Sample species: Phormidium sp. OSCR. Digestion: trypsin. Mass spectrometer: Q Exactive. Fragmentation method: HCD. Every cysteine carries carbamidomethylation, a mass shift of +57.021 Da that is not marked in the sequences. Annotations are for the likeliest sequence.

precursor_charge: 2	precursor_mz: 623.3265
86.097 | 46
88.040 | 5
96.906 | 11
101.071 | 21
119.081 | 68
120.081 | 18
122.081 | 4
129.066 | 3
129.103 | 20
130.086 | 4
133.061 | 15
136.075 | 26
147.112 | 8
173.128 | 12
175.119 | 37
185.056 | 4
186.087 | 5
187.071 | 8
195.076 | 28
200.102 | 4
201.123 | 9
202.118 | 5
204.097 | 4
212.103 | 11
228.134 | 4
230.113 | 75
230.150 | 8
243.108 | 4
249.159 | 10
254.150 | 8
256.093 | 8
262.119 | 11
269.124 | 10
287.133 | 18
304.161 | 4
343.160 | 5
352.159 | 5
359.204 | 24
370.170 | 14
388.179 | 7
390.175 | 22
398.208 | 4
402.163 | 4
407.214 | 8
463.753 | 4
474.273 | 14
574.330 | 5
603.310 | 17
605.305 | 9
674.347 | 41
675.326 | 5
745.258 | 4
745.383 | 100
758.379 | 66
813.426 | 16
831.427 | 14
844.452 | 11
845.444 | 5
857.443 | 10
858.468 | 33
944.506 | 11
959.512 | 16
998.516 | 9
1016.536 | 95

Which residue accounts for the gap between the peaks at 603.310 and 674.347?
The gap comes to 71.037. The residue that fits is alanine (A), residue mass 71.037.

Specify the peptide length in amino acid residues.
12 residues in total.

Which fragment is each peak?
175.119 (y1), 304.161 (y2), 603.310 (y5), 674.347 (y6), 745.383 (y7), 858.468 (y8), 959.512 (y9), 1016.536 (y10), 230.113 (b2), 287.133 (b3), 388.179 (b4), 998.516 (y10-H2O), 212.103 (b2-H2O), 269.124 (b3-H2O), 370.170 (b4-H2O), 202.118 (a2), 186.087 (internal QG), 343.160 (internal AAEA), 86.097 (L/I immonium), 101.071 (Q immonium)

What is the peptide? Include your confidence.
TQGTIAAEAVER, probability 0.99

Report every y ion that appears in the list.
y1, y2, y5, y6, y7, y8, y9 and y10.

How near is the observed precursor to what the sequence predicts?
With a calculated m/z of 623.3253, the error comes to +1.9 ppm.

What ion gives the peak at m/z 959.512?
The identity of the m/z 959.512 peak is y9: the last 9 residues (TIAAEAVER), charge 1+.